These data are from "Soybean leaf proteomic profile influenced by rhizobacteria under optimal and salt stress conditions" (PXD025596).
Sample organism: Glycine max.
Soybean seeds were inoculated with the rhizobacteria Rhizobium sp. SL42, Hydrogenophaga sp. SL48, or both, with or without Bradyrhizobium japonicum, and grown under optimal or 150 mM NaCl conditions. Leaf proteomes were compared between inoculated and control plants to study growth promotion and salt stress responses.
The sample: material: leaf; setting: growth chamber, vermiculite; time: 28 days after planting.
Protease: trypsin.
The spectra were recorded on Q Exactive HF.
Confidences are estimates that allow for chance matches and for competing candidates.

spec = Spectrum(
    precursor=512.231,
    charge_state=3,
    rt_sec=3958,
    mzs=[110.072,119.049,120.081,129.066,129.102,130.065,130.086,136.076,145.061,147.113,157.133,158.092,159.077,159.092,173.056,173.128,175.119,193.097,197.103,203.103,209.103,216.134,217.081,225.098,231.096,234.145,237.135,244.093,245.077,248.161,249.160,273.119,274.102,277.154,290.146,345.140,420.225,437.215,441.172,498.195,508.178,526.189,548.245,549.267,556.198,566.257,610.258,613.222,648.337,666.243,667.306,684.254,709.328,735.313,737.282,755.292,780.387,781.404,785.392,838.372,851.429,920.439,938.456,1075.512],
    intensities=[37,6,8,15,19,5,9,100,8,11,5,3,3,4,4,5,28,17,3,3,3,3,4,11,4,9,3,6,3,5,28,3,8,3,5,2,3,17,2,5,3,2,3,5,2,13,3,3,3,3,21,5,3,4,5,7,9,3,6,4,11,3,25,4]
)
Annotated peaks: y1 = 175.119 | y2 = 290.146 | y3 = 437.215 | y4 = 566.257 | y5 = 667.306 | y6 = 780.387 | y7 = 851.429 | y8 = 938.456 | y9 = 1075.512 | b2 = 129.066 | b3 = 244.093 | b7 = 684.254 | b8 = 755.292 | y1-NH3 = 158.092 | y2-NH3 = 273.119 | y4-H2O = 548.245 | y8-H2O = 920.439 | b7-H2O = 666.243 | b8-H2O = 737.282 | int GD-CO = 145.061 | int SA = 159.077 | int GD = 173.056 | int SH-CO = 197.103 | int TE-CO = 203.103 | int ES = 217.081 | int SH = 225.098 | int TE = 231.096 | int DE = 245.077 | int ESHS = 441.172 | Imm-H = 110.072 | Imm-F = 120.081
ID: AGDESHSALTEFDR
Reliability: 0.99
Formula: C63H95N19O26 | Explained intensity: 48% | Bond coverage: 11 of 13 | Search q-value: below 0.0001
Likely co-fragmented peptide: YLSGEAQHVEWSK (3+), giving y1 = 147.113 | y2 = 234.145 | b2 = 277.154 | y3 = 420.225 | y4 = 549.267 | y5 = 648.337 | y6 = 785.392